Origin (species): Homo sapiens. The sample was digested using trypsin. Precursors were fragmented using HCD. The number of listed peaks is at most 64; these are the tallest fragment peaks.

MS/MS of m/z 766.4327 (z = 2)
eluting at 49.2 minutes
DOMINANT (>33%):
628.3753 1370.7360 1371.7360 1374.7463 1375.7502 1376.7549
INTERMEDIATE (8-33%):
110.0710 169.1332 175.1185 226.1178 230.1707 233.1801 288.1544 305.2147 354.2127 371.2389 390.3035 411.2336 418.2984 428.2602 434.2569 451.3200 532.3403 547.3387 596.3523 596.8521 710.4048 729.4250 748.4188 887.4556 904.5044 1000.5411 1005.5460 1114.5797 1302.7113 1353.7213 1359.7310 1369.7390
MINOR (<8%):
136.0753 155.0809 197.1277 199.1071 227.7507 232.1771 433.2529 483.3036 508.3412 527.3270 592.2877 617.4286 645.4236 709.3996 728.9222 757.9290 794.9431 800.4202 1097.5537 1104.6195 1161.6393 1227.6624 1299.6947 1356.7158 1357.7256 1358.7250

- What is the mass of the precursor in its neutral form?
  Result 1530.851 Da; calc: (m/z − 1.00728) × 2.

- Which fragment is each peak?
  y1 +R 175.1185 | y3 +PV 371.2389 | y4 +G 428.2602 | y5 +V 527.3270 | y6 +T 628.3753 | y8 +GD 800.4202 | y9 +S 887.4556 | y10 +L 1000.5411 | y11 +N 1114.5797 | b1 +[+304.2071]-L 418.2984 | b2 +N 532.3403 | b3 +L 645.4236 | b6 +SGD 904.5044 | b7 +T 1005.5460 | b8 +V 1104.6195 | b9 +G 1161.6393 | y3-NH3 354.2127 | y4-NH3 411.2336 | y11-NH3 1097.5537 | a1 390.3035 | a3 617.4286 | p-NH3^2+ 757.9290 | whole tag 305.2147

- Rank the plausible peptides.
  [+304.2071]-LNLSGDTVGPVR, high, 90%

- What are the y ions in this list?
  y1, y3, y4, y5, y6, y8, y9, y10 and y11.

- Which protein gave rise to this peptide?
  F-box/LRR-repeat protein 8 (FBXL8, Q96CD0), residues 282 to 293.

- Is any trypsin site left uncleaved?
  There are none.